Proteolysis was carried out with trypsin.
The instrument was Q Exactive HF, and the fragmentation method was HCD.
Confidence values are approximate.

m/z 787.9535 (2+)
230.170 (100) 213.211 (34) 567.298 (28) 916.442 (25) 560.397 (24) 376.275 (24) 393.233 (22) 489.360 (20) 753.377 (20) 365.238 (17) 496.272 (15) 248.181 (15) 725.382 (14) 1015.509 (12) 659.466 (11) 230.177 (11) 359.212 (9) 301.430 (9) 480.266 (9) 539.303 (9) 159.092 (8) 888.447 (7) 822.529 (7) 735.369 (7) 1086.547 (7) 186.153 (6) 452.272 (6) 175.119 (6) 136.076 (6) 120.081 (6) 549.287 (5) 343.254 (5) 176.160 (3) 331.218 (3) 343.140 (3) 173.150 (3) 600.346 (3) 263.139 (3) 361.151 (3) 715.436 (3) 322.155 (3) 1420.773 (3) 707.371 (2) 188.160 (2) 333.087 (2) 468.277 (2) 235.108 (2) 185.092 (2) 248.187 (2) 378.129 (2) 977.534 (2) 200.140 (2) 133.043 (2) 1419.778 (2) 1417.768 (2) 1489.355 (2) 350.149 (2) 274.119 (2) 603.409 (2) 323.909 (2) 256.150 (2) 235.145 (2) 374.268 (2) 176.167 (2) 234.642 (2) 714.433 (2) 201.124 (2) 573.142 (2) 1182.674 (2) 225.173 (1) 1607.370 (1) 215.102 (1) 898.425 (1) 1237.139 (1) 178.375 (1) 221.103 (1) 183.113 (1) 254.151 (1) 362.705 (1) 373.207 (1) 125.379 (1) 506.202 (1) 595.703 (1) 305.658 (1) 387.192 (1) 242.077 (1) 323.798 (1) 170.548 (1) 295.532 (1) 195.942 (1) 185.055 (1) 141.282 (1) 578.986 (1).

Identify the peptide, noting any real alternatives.
1. (tmt)-YSSWYVALK(tmt) (almost certain)

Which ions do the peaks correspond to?
136.076 Y immonium
159.092 W immonium
230.170 cleaved tag
235.145 int(YV-CO)
263.139 int(YV)
274.119 int(SW)
322.155 int(WY-CO)
343.140 int(SSW-H2O)
350.149 int(WY)
361.151 int(SSW)
365.238 a_1
376.275 y_1
393.233 b_1
452.272 a_2
480.266 b_2
489.360 y_2
539.303 a_3
549.287 b_3-H2O
560.397 y_3
567.298 b_3
659.466 y_4
725.382 a_4
735.369 b_4-H2O
753.377 b_4
822.529 y_5
888.447 a_5
898.425 b_5-H2O
916.442 b_5
1015.509 b_6
1086.547 b_7
1182.674 y_8